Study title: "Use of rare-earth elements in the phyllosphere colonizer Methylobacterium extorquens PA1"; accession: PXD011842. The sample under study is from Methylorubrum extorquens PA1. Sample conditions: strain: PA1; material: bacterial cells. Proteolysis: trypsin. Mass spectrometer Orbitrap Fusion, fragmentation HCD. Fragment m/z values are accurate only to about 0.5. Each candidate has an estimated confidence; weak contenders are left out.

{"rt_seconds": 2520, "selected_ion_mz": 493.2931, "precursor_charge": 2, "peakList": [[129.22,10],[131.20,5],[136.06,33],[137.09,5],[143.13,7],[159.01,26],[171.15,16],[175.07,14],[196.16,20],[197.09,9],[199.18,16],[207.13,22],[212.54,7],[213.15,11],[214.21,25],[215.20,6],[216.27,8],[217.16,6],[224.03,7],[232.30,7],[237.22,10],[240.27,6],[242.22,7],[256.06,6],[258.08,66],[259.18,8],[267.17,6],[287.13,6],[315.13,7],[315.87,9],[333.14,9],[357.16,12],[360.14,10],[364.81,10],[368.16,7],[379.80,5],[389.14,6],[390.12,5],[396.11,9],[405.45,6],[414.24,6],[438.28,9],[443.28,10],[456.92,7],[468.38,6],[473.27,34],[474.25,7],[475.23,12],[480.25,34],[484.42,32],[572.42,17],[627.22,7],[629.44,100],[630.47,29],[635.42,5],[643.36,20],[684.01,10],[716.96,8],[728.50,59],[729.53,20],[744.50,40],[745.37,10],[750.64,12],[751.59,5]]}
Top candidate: TGVVGVLQGR (prob. 80%); else TGVVGVIQGR (prob. 20%)
Peaks accounted for for the leading candidate:
* 175.07 = y1
* 360.14 = y3
* 473.27 = y4
* 572.42 = y5
* 629.44 = y6
* 315.13 = y6++
* 728.50 = y7
* 364.81 = y7++
* 159.01 = b2
* 258.08 = b3
* 357.16 = b4
* 414.24 = b5
* 396.11 = b5-H2O
* 131.20 = a2
* 484.42 = p-H2O++
* 474.25 = y4 isotope
* 630.47 = y6 isotope
* 729.53 = y7 isotope